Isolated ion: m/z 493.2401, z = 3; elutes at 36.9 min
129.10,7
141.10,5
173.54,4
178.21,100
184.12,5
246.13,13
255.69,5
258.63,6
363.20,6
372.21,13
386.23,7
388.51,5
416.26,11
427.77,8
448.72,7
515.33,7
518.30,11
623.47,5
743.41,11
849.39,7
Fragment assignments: 518.30 y3; 743.41 y5; 372.21 y5^2; 363.20 y5-18^2; 246.13 a2
Match: C(+57.02)LSSATDPQTK(+114.04)R
Confidence: 0.60
Other contenders: another sequence or form - 0.40

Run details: Species: Homo sapiens. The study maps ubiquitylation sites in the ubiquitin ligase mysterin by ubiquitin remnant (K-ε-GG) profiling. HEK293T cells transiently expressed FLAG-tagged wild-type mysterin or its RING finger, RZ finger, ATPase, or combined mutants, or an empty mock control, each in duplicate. Experimental condition: strain: HEK293T; material: cells; extract: K-ε-GG ubiquitin remnant peptide enrichment. Protein cleavage by trypsin. Peptides were fragmented with HCD and the spectra were recorded on Orbitrap Fusion Lumos.